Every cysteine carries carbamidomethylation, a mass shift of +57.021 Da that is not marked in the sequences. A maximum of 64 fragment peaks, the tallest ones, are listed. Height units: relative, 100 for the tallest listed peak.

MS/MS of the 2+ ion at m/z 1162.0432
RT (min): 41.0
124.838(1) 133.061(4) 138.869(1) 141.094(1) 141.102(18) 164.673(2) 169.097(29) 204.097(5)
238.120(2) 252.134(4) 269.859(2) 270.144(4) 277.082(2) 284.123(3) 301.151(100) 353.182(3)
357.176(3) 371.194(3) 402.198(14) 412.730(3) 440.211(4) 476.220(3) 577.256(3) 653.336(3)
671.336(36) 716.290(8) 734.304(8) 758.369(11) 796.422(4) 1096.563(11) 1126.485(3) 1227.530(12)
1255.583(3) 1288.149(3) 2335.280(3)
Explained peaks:
* 133.06 = y1
* 141.10 = int(PA-CO)
* 169.10 = int(PA)
* 204.10 = y2
* 252.13 = int(PAT-H2O)
* 270.14 = int(PAT)
* 284.12 = y3-NH3
* 301.15 = y3
* 357.18 = b4-H2O
* 371.19 = int(PATT)
* 402.20 = y4
* 671.34 = y7
* 734.30 = b7-H2O
* 758.37 = y8
* 1096.56 = y11
* 1227.53 = b11
Rank 1: SSSLEM(+15.99)TPYNTPQLSPATTPAN
How sure: probable
Elemental formula: C98H155N25O38S | Calculated monoisotopic mass: 2322.0686 Da | Mass error: +1.4 ppm | Protein: GTPase-activating protein and VPS9 domain-containing protein 1 (GAPVD1, Q14C86) | Residues: 452-473 | Measured neutral mass: 2322.072 Da

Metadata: The analysed material came from Homo sapiens. Frag. method: HCD.